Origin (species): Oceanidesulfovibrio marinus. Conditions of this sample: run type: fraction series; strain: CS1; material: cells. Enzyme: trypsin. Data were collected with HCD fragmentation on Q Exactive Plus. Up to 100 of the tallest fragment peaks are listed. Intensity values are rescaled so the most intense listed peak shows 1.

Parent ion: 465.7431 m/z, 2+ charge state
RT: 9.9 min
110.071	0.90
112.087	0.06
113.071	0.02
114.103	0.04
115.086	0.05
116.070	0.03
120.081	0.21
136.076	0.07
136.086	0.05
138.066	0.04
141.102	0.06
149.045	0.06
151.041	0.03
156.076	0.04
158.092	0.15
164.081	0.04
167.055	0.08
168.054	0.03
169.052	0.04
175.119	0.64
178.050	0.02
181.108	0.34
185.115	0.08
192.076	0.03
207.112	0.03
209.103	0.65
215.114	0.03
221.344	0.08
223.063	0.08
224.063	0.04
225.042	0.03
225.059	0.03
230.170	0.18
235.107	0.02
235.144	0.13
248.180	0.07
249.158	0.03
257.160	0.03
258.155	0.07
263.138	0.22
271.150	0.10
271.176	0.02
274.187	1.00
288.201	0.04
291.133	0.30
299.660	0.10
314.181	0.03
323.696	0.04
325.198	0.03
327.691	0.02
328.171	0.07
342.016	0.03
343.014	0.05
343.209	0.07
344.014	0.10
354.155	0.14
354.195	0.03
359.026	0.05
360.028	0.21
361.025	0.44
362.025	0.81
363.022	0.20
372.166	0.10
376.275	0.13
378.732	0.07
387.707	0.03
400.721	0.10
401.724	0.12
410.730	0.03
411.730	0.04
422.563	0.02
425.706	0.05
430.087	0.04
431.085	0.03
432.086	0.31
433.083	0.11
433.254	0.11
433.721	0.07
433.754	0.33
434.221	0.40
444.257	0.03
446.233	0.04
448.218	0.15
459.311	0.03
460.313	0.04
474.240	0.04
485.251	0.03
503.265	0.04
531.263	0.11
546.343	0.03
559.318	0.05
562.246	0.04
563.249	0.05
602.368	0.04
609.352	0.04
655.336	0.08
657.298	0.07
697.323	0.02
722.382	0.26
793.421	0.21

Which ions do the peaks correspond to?
| m/z | ion |
|---|---|
| 110.071 | H immonium |
| 112.087 | R-NH3 immonium |
| 136.076 | Y immonium |
| 158.092 | y(1)-NH3 |
| 175.119 | y(1) |
| 181.108 | a(2) |
| 209.103 | b(2) |
| 257.160 | y(2)-NH3 |
| 274.187 | y(2) |
| 354.155 | b(3)-H2O |
| 372.166 | b(3) |
| 446.233 | y(4) |
| 485.251 | b(4) |
| 559.318 | y(5) |
| 657.298 | b(6) |
| 722.382 | y(6) |
| 793.421 | y(7) |

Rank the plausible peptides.
  HAYIGDVR, probability 99%

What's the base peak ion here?
The peak at m/z 274.187 is y(2): the last 2 residues (VR), charge 1+.

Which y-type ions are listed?
y1, y2, y4, y5, y6 and y7.